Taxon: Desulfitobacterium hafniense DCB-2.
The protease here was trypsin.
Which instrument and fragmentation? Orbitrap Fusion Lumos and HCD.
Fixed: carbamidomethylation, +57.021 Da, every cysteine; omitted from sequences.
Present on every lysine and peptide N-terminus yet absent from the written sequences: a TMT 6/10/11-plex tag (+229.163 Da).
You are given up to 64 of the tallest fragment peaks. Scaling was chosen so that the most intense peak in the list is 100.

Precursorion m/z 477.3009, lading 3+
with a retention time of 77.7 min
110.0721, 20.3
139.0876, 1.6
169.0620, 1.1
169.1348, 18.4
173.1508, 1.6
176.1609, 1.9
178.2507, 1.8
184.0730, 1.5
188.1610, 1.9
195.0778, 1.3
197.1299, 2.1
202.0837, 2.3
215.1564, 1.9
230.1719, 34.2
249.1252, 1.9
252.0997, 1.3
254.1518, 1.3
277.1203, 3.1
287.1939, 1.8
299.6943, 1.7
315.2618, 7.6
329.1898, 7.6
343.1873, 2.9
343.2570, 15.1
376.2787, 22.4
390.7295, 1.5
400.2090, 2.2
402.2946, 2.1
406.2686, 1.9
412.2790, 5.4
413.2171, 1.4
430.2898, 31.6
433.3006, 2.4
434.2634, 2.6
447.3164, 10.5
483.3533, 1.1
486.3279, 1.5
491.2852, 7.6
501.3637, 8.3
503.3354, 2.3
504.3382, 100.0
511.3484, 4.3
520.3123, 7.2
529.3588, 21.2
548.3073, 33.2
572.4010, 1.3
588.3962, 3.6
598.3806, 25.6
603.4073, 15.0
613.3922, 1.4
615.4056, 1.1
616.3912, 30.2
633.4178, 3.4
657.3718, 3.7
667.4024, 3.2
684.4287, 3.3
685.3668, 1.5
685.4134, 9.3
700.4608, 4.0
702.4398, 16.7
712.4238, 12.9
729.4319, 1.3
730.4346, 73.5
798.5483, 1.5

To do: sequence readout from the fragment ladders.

Precursor m/z 477.3009, charge 3+, neutral mass 1428.881 Da.

Starting from water plus a proton (19.018), the y series reads from the C-terminus:
y1 376.2787: +357.2609 = K(+229.16)
y2 447.3164: +71.0377 = A
y3 504.3382: +57.0218 = G
y4 603.4073: +99.0691 = V
y5 700.4608: +97.0535 = P
Interval from the last y ion to the full peptide (MH+): 729.43 = an unassigned stretch

b-ion ladder, read starting at the N-terminus, from a single proton (1.007):
b1 343.2570: +342.2497 = L/I with the terminal +229.16
b2 430.2898: +87.0328 = S
b3 529.3588: +99.0690 = V
b4 616.3912: +87.0324 = S
b5 730.4346: +114.0434 = N

The match is the peptide ISVSNPVGAK. Its calculated mass is 1428.871 Da. The ladders do not distinguish L from I.

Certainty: firm
Annotated peaks: y3 (504.3382), b5 (730.4346), tag ion (230.1719), b2 (430.2898), b4 (616.3912), b4-H2O (598.3806), y1 (376.2787), b3 (529.3588), internal-PV-CO (169.1348), a5 (702.4398), b1 (343.2570), y4 (603.4073), b5-H2O (712.4238), y2 (447.3164), a3 (501.3637), a1 (315.2618), b2-H2O (412.2790), b3-H2O (511.3484), y5 (700.4608), a4 (588.3962), internal-SN (202.0837), a2 (402.2946), internal-PV (197.1299), y3-H2O (486.3279), internal-SN-H2O (184.0730), internal-PVG (254.1518)